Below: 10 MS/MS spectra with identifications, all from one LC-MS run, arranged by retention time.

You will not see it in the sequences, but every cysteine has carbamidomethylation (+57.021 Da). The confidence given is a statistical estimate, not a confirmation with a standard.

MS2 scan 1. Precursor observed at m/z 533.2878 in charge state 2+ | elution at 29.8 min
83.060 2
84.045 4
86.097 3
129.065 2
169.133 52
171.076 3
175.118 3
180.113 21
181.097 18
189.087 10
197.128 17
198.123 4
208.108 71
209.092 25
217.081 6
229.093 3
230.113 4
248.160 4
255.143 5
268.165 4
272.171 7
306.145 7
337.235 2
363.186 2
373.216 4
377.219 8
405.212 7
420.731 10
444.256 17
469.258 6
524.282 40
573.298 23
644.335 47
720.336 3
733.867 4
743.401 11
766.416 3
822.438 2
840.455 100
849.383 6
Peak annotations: y(1) +R at 175.118; y(2) +P at 272.171; y(3) +T at 373.216; y(4) +A at 444.256; y(5) +E at 573.298; y(6) +A at 644.335; y(7) +V at 743.401; y(8) +P at 840.455; y(8)^2 at 420.731; y(9)^2 +P at 469.258; y(2)-17 at 255.143; y(8)-18 at 822.438; b(2)-18 at 208.108; b(2)-17 at 209.092; b(3)-17 at 306.145; b(4)-17 at 405.212; a(2) at 198.123; precursor-18^2 at 524.282; PV-28 internal at 169.133; PV internal at 197.128; PVA internal at 268.165; imm. E-18 at 84.045
ID: QPPVAEATPR
Estimated probability: 99%
Formula: C46H76N14O15
Precursor mass error: -0.4 ppm
Explained intensity: 82%
Species: Homo sapiens

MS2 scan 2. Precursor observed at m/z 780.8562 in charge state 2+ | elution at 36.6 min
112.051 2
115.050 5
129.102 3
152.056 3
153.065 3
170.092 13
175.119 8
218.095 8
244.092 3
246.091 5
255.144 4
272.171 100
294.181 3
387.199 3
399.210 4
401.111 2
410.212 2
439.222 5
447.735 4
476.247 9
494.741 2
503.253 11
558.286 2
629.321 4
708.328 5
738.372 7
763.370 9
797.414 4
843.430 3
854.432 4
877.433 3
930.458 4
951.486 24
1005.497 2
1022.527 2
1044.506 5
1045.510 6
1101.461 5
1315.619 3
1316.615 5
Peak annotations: y(1) +R at 175.119; y(2) +P at 272.171; y(3) +D at 387.199; y(8) at 843.430; y(9) +S at 930.458; y(10) +N at 1044.506; y(13) +N[Deamidated]GV at 1315.619; b(2) +NM at 246.091; y(2)-17 at 255.144; b(4)-17 at 401.111; a(2) at 218.095; y(10) iso1 at 1045.510
ID: NMN[Deamidated]GVNSSNGVVDPR
Estimated probability: 99%
Formula: C61H101N21O25S
Precursor mass error: -1.3 ppm
Explained intensity: 51%
Species: Homo sapiens

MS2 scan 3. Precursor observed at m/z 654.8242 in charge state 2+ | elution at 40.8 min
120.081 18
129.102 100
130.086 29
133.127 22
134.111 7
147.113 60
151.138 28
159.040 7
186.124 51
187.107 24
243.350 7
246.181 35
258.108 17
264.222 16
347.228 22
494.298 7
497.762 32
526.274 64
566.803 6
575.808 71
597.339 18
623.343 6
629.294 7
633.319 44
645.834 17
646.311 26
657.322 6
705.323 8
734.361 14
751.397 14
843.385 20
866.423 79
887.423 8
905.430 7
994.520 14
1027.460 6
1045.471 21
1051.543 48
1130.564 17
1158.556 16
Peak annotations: y(1) +K at 147.113; y(2) +V at 246.181; y(3) +T at 347.228; y(4) +F at 494.298; y(5) +E at 623.343; y(6) +Q at 751.397; y(7) +D at 866.423; y(8) +K at 994.520; y(8)^2 at 497.762; y(9) +G at 1051.543; y(9)^2 at 526.274; y(10)^2 +V at 575.808; b(1) +[Carbamyl]-D at 159.040; b(2) +V at 258.108; y(1)-18 at 129.102; y(1)-17 at 130.086; y(10)-18^2 at 566.803; precursor-17^2 at 646.311; GK internal at 186.124; imm. F at 120.081
ID: [Carbamyl]-DVGKDQEFTVK
Estimated probability: 99%
Formula: C56H89N15O21
Precursor mass error: -1.4 ppm
Explained intensity: 69%
Species: Homo sapiens

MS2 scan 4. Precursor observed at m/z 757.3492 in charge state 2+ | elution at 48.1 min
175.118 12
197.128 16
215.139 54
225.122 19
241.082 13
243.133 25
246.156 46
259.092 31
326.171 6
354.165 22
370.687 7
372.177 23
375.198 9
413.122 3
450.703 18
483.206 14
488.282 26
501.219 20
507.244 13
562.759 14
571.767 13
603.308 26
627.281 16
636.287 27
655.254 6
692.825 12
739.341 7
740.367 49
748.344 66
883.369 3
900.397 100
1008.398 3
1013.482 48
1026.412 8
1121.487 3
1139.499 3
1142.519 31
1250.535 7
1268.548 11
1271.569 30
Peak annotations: y(1) +R at 175.118; y(2) +A at 246.156; y(3) +E at 375.198; y(4) +L at 488.282; y(5) +D at 603.308; y(6) +H at 740.367; y(6)^2 at 370.687; y(7) +C at 900.397; y(7)^2 at 450.703; y(8) +I at 1013.482; y(8)^2 at 507.244; y(9) +E at 1142.519; y(9)^2 at 571.767; y(10) +E at 1271.569; y(10)^2 at 636.287; y(11)^2 +L at 692.825; b(2) +EL at 243.133; b(3) +E at 372.177; b(4) +E at 501.219; b(8) at 1026.412; b(9) +L at 1139.499; b(10) +E at 1268.548; y(7)-17 at 883.369; y(9)-18^2 at 562.759; y(10)-18^2 at 627.281; b(2)-18 at 225.122; b(3)-18 at 354.165; b(4)-18 at 483.206; b(8)-18 at 1008.398; b(9)-18 at 1121.487; b(10)-18 at 1250.535; a(2) at 215.139; precursor-18^2 at 748.344; EE-18 internal at 241.082; EE internal at 259.092; CHD internal at 413.122
ID: ELEEICHDLEAR
Estimated probability: 99%
Formula: C62H100N18O24S
Precursor mass error: -2.6 ppm
Explained intensity: 96%
Species: Homo sapiens

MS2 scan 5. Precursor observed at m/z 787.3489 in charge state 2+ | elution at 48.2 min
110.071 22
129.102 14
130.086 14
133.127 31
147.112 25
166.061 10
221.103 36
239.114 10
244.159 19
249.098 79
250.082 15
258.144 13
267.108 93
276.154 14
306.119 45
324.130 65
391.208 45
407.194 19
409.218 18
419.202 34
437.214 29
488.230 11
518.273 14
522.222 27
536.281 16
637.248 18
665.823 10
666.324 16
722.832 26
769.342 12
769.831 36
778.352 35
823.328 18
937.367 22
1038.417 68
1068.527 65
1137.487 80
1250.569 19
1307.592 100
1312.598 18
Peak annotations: y(1) +K at 147.112; y(2) +E at 276.154; y(3) +M at 407.194; y(4) +D at 522.222; y(5) +D at 637.248; y(6) +W at 823.328; y(7) +N at 937.367; y(8) +T at 1038.417; y(9) +V at 1137.487; y(10) +I at 1250.569; y(11) +G at 1307.592; y(12)^2 +H at 722.832; b(2) +EH at 267.108; b(3) +G at 324.130; b(4) +I at 437.214; b(5) +V at 536.281; y(1)-18 at 129.102; y(1)-17 at 130.086; y(2)-18 at 258.144; b(2)-18 at 249.098; b(3)-18 at 306.119; b(4)-18 at 419.202; b(5)-18 at 518.273; a(2) at 239.114; a(4) at 409.218; imm. H at 110.071
ID: EHGIVTNWDDMEK
Estimated probability: 99%
Formula: C67H100N18O24S
Precursor mass error: -2.9 ppm
Explained intensity: 71%

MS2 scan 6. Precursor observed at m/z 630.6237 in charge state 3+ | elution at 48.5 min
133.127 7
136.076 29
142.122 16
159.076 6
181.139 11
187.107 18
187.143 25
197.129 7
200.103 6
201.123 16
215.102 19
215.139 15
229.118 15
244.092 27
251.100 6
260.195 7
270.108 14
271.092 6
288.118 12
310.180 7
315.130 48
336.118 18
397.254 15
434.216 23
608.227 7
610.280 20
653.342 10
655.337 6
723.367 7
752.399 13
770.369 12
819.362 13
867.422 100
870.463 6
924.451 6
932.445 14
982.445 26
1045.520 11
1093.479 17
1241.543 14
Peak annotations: y(2) +LK at 260.195; y(3) +H at 397.254; y(5) +EE at 655.337; y(6) +D at 770.369; y(7) +P at 867.422; y(7)^2 at 434.216; y(8) +D at 982.445; y(10) +MQ at 1241.543; b(2) +LT at 215.139; y(9)-17 at 1093.479; b(2)-18 at 197.129; a(2) at 187.143; TG internal at 159.076; QD internal at 244.092; GTE-18 internal at 270.108; GTE internal at 288.118; PDEEH internal at 608.227
ID: LTGTEFMQDPDEEHLK
Estimated probability: 99%
Formula: C81H124N20O30S
Precursor mass error: -1.1 ppm
Explained intensity: 51%
Species: Homo sapiens

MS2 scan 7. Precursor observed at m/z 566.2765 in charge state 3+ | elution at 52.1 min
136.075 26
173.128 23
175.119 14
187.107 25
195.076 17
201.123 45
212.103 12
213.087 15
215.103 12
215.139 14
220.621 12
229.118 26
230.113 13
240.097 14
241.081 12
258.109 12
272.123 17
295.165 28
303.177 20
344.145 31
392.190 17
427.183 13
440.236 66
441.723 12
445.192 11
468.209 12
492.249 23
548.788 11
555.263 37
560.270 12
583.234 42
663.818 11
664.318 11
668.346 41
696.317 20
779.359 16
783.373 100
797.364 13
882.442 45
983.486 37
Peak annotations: y(1) +R at 175.119; y(2) +Q at 303.177; y(3) +H at 440.236; y(3)^2 at 220.621; y(4) +D at 555.263; y(5) +L at 668.346; y(6) +D at 783.373; y(6)^2 at 392.190; y(7) +V at 882.442; y(7)^2 at 441.723; y(8) +T at 983.486; y(8)^2 at 492.249; y(9)^2 +L at 548.788; y(11)^2 +DD at 663.818; b(2) +QE at 258.109; b(2)-18 at 240.097; b(2)-17 at 241.081; b(4)-18 at 468.209; b(5)-18 at 583.234; b(6)-18 at 696.317; b(7)-18 at 797.364; a(2) at 230.113; precursor-18^3 at 560.270; TV-28 internal at 173.128; VD-28 internal at 187.107; TV internal at 201.123; VD internal at 215.103; LT internal at 215.139; LD internal at 229.118; LDD internal at 344.145; DDLT internal at 445.192; y(11)^2 iso1 at 664.318
ID: QELDDLTVDLDHQR
Estimated probability: 99%
Formula: C70H113N21O28
Precursor mass error: +0.8 ppm
Explained intensity: 85%
Species: Homo sapiens

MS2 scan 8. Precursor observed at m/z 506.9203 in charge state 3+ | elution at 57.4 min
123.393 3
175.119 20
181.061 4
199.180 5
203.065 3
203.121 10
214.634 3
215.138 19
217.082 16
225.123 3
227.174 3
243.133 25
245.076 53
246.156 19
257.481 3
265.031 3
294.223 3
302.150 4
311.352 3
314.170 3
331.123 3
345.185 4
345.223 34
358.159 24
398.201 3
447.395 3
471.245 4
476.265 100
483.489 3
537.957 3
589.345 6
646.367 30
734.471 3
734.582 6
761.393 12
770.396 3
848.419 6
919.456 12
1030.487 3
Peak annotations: y(1) +R at 175.119; y(2) +A at 246.156; y(3) +V at 345.223; y(4) +M at 476.265; y(5) +I at 589.345; y(6) +G at 646.367; y(7) +D at 761.393; y(8) +S at 848.419; y(9) +A at 919.456; b(2) +DE at 245.076; b(3) +I at 358.159; b(4) +L at 471.245; y(10)-18 at 1030.487; a(2) at 217.082; IL-28 internal at 199.180; SD internal at 203.065; EI-28 internal at 215.138; EI-18 internal at 225.123; IL internal at 227.174; EI internal at 243.133; GIM internal at 302.150; LEA internal at 314.170; ASDG internal at 331.123
ID: DEILEASDGIMVAR
Estimated probability: 99%
Formula: C63H107N17O24S
Precursor mass error: -0.3 ppm
Explained intensity: 87%
Species: Homo sapiens

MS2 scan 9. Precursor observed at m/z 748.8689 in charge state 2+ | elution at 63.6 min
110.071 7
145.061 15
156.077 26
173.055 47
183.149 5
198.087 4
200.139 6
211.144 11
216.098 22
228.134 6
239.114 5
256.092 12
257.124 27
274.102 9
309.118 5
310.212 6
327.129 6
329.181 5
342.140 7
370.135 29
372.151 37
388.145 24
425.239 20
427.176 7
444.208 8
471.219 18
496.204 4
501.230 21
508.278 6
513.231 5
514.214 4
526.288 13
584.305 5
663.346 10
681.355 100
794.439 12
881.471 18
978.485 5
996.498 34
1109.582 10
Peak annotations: y(1) +H at 156.077; y(2) +T at 257.124; y(3) +D at 372.151; y(4) +V at 471.219; y(5) +L at 584.305; y(6) +P at 681.355; y(7) +L at 794.439; y(8) +S at 881.471; y(9) +D at 996.498; y(10) +L at 1109.582; b(1) +[Carbamyl]-E at 173.055; b(2) +T at 274.102; b(3) +N at 388.145; b(4) +L at 501.230; y(2)-18 at 239.114; y(6)-18 at 663.346; y(9)-18 at 978.485; b(2)-18 at 256.092; b(3)-18 at 370.135; a(1) at 145.061; LP-28 internal at 183.149; TN-18 internal at 198.087; NL-28 internal at 200.139; LP internal at 211.144; TN internal at 216.098; NL internal at 228.134; PLV internal at 310.212; TNL internal at 329.181; PLVD internal at 425.239; TNLD internal at 444.208; PLVDT internal at 526.288; imm. H at 110.071
ID: [Carbamyl]-ETNLDSLPLVDTH
Estimated probability: 90%
Formula: C63H101N17O25
Precursor mass error: +5.2 ppm
Explained intensity: 93%
Species: Homo sapiens

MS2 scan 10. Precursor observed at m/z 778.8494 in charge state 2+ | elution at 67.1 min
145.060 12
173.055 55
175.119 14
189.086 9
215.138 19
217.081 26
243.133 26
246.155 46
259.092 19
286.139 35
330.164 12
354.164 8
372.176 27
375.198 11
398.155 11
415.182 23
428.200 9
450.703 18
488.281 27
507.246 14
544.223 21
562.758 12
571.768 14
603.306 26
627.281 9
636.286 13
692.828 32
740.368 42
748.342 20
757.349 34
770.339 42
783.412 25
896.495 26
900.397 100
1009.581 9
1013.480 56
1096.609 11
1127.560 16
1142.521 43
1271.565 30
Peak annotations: y(1) +R at 175.119; y(2) +A at 246.155; y(3) +E at 375.198; y(4) +L at 488.281; y(5) +D at 603.306; y(6) +H at 740.368; y(7) +C at 900.397; y(7)^2 at 450.703; y(8) +I at 1013.480; y(8)^2 at 507.246; y(9) +E at 1142.521; y(9)^2 at 571.768; y(10) +E at 1271.565; y(10)^2 at 636.286; y(11)^2 +L at 692.828; b(1) +[Carbamyl]-E at 173.055; b(2) +L at 286.139; b(3) +E at 415.182; b(4) +E at 544.223; y(9)-18^2 at 562.758; y(10)-18^2 at 627.281; a(1) at 145.060; precursor-17^2 at 770.339; LE-28 internal at 215.138; LE internal at 243.133; EE internal at 259.092; LEE-18 internal at 354.164; LEE internal at 372.176
ID: [Carbamyl]-ELEEICHDLEAR
Estimated probability: 90%
Formula: C63H101N19O25S
Precursor mass error: -6.1 ppm
Explained intensity: 79%
Species: Homo sapiens

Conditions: The sample analysed here came from Homo sapiens. Lysis, acetone precipitation, two-step trypsin digestion; some samples high-pH fractionated; nano-LC (100 cm column, 3 h gradient) on Orbitrap, data-dependent HCD; MaxQuant SILAC (13C6 Arg/Lys) quantification. Sample details: strain: HCA2-hTert; material: primary fibroblasts; genotype: wild type; treatment: heavy SILAC labeling (13C6 Arg, 13C6 Lys); time: 4 days of labeling; medium: SILAC MEM with 15% dialyzed FBS; setting: confluent quiescent culture; fraction: 2. MS/MS fragmentation: HCD.